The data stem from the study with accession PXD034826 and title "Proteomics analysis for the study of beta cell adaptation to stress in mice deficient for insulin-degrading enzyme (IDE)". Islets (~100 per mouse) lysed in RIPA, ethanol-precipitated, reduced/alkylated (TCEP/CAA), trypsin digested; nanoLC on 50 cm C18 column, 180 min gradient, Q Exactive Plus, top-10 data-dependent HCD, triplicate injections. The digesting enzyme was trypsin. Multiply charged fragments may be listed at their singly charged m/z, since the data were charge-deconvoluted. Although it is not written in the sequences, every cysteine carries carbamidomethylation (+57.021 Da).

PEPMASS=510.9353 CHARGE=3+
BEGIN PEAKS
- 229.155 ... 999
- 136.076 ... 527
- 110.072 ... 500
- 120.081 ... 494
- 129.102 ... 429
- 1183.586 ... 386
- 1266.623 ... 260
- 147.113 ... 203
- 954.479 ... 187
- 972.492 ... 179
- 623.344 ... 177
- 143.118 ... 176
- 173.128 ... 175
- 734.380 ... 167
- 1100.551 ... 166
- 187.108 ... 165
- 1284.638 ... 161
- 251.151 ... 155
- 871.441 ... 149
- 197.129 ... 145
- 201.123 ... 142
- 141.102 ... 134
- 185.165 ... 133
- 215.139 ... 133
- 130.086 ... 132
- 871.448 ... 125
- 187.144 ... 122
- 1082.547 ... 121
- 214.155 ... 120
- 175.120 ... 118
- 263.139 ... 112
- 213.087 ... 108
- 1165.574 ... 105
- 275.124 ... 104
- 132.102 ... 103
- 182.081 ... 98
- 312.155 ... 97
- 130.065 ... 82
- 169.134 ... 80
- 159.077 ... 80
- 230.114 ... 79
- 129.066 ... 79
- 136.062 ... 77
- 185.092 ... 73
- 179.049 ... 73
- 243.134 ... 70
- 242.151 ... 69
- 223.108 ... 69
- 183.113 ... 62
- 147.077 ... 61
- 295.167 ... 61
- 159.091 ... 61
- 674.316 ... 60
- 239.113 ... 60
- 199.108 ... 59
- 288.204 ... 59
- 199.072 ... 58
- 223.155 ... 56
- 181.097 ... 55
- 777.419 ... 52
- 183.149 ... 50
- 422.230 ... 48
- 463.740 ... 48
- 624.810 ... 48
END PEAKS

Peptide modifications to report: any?
No modifications to list.

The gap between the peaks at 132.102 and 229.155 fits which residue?
That is a gap of 97.053, so it matches proline (P) (residue mass 97.053).

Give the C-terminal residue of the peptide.
L/I, leucine or isoleucine.

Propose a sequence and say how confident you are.
TRLEAYHTQTTPL 98%

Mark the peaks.
229.155 [y(2)+], 136.076 [Imm-Y], 110.072 [Imm-H], 1183.586 [b(10)-H2O+], 954.479 [b(8)-H2O+], 972.492 [b(8)+], 734.380 [b(6)+], 1100.551 [b(9)+], 1284.638 [b(11)-H2O+], 871.441 [b(7)+], 1082.547 [b(9)-H2O+], 132.102 [y(1)+]

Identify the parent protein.
Adenylate kinase 2, mitochondrial (Ak2, Q9WTP6), residues 185 to 197.

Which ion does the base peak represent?
At m/z 229.155 the ion is y(2)+, which denotes the last 2 residues (PL), charge 1+.

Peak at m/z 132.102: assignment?
You are looking at y(1)+ at m/z 132.102, which corresponds to the last residue (L), charge 1+.

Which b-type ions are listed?
b6, b7, b8 and b9.